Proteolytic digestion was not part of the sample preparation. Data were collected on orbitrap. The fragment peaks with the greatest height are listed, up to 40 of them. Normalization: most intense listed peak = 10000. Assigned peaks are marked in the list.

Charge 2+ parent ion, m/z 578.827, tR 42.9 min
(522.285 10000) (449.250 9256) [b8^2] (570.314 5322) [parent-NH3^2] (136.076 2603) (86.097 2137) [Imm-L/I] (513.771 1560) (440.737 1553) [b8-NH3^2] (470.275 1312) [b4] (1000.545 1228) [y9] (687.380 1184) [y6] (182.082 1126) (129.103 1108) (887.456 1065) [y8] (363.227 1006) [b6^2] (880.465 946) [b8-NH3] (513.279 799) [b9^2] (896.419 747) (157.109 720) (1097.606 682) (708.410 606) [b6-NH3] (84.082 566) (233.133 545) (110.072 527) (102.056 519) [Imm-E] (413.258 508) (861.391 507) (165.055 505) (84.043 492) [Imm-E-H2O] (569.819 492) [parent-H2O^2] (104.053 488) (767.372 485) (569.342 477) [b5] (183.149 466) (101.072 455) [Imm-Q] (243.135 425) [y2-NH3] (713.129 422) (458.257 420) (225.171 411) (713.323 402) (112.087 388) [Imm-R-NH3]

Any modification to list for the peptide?
No, none.

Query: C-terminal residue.
It is leucine or isoleucine (L/I).

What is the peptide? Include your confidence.
RLAEVRGDQL
Estimated confidence: 0.99

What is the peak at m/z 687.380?
That peak, m/z 687.380, is y6: the last 6 residues (VRGDQL), charge 1+.

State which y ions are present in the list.
y6, y8 and y9.

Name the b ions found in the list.
b4, b5, b6, b8 and b9.